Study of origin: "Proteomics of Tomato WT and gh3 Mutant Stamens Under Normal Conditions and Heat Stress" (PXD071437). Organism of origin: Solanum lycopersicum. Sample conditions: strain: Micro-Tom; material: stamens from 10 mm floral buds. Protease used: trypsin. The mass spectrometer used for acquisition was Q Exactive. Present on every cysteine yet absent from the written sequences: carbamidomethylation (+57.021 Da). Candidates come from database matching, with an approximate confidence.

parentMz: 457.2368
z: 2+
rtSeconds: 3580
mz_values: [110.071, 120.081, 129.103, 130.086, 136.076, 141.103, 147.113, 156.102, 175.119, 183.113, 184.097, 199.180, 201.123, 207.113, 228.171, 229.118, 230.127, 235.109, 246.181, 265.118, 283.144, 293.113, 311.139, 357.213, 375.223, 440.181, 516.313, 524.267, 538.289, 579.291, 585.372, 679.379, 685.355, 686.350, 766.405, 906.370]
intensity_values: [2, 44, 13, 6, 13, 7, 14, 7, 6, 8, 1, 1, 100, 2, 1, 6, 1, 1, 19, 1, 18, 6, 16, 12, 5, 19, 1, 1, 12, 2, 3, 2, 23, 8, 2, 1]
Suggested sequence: DIFYEVK (prob. 99%)
Monoisotopic mass: 912.4593 Da
Precursor error: -0.3 ppm
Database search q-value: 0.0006
Source protein: ATP synthase 24 kDa subunit, mitochondrial (LOC101262000, A0A494G8J8)
Protein positions: 51-57
Organism: Solanum lycopersicum
Peak assignments: 120.081 = imm. F | 129.103 = y1-H2O | 130.086 = y1-NH3 | 136.076 = imm. Y | 147.113 = y1 | 201.123 = a2 | 228.171 = y2-H2O | 229.118 = b2 | 246.181 = y2 | 265.118 = internal-YE-CO | 283.144 = internal-FY-CO | 293.113 = internal-YE | 311.139 = internal-FY | 357.213 = y3-H2O | 375.223 = y3 | 440.181 = internal-FYE | 538.289 = y4 | 685.355 = y5